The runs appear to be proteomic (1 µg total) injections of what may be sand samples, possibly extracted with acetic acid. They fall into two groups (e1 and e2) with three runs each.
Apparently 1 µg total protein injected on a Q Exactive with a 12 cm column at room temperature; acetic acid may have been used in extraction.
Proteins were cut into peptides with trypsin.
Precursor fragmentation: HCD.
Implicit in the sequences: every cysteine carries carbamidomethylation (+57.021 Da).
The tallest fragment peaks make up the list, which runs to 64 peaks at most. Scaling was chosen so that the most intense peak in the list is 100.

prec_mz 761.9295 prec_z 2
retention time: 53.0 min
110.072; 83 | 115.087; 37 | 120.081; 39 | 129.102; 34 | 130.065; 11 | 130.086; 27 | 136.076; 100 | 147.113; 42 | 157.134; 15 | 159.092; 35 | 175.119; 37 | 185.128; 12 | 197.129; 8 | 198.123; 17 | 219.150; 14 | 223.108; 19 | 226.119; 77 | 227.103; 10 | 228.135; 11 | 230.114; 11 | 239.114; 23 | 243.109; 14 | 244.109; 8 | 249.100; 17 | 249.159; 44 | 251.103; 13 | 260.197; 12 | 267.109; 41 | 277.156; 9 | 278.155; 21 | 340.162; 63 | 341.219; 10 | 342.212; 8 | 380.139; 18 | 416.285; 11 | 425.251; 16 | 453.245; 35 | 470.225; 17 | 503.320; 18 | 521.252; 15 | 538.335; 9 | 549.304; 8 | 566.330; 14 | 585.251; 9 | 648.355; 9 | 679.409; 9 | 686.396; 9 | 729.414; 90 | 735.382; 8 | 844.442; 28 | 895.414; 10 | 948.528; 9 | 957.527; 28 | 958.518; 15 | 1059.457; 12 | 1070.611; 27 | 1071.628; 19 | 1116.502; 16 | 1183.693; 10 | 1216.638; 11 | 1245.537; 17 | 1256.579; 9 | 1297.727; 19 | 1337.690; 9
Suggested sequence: PQNLLIDPESGVLK (prob. 0.99)
Molecular formula: C68H115N17O22; Calculated mass: 1521.8403 Da; Error: +2.7 ppm; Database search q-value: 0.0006; Precursor neutral mass: 1521.844 Da; Order not fixed by the main ion series: P1-Q2, P8-E9, G11-V12
Annotated peaks:
129.102,y1-H2O+
130.086,y1-NH3+
147.113,y1+
198.123,a2+
226.119,b2+
260.197,y2+
340.162,b3+
341.219,NLL internal
416.285,y4+
425.251,a4+
453.245,b4+
470.225,PESGV internal
503.320,y5+
538.335,a5+
549.304,b5-NH3+
566.330,b5+
679.409,b6+
729.414,y7+
844.442,y8+
957.527,y9+
1070.611,y10+
1183.693,y11+
1297.727,y12+